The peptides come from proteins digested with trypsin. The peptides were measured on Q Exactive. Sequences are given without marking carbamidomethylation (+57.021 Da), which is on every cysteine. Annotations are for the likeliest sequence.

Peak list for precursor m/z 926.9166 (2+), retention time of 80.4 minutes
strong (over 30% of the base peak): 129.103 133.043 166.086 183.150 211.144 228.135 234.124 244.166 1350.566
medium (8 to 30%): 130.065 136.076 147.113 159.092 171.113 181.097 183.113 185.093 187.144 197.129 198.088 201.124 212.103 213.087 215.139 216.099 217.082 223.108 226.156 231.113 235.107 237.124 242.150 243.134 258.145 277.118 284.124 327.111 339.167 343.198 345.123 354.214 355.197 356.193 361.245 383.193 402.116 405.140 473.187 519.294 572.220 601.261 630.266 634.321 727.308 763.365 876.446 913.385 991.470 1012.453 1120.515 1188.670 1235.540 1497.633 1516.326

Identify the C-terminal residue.
Lysine (K)

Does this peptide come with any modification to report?
No modification to report.

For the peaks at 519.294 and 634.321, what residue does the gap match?
The spacing comes out at 115.027. That corresponds to aspartate (D), residue mass 115.027.

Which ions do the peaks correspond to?
129.103 y1-H2O, 147.113 y1, 226.156 y2-H2O, 242.150 b3, 244.166 y2, 339.167 b4-NH3, 354.214 y3-H2O, 355.197 y3-NH3, 356.193 b4, 473.187 int(DEDL), 519.294 y4, 601.261 b6-NH3, 634.321 y5, 763.365 y6, 876.446 y7, 991.470 y8, 1120.515 y9, 1235.540 y10, 1350.566 y11, 1497.633 y12

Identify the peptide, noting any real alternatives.
GALNFDDEDLEDFQPK
Estimated confidence: near certain

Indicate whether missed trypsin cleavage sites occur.
No, none.

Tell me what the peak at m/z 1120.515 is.
At m/z 1120.515 the ion is y9, which denotes the last 9 residues (EDLEDFQPK), charge 1+.